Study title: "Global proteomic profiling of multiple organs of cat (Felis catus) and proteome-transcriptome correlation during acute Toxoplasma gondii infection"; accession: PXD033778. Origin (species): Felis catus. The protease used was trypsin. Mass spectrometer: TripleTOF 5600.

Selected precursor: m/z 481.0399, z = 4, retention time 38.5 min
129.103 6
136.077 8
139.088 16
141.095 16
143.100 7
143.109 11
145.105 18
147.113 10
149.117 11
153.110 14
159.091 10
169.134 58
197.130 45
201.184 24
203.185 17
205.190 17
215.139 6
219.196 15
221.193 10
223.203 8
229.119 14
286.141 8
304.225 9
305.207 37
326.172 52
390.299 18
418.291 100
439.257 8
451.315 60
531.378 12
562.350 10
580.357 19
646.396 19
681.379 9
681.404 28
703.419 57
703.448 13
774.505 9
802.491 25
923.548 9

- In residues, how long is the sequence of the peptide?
  A total of 12 residues.

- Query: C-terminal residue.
  The residue is lysine (K).

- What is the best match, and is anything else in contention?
  [+304.2054]-IIDGVPVEITEK[+304.2054] (confident, 99%)

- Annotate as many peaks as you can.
  b1 (418.291) | y1 (451.315) | b4 (703.419) | y3 (681.404) | b5 (802.491) | y2 (580.357) | b3 (646.396) | a1 (390.299) | b2 (531.378) | y2-18 (562.350) | internal IT (215.139)

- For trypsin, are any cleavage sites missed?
  Missed cleavages: none.

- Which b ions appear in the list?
  b1, b2, b3, b4 and b5.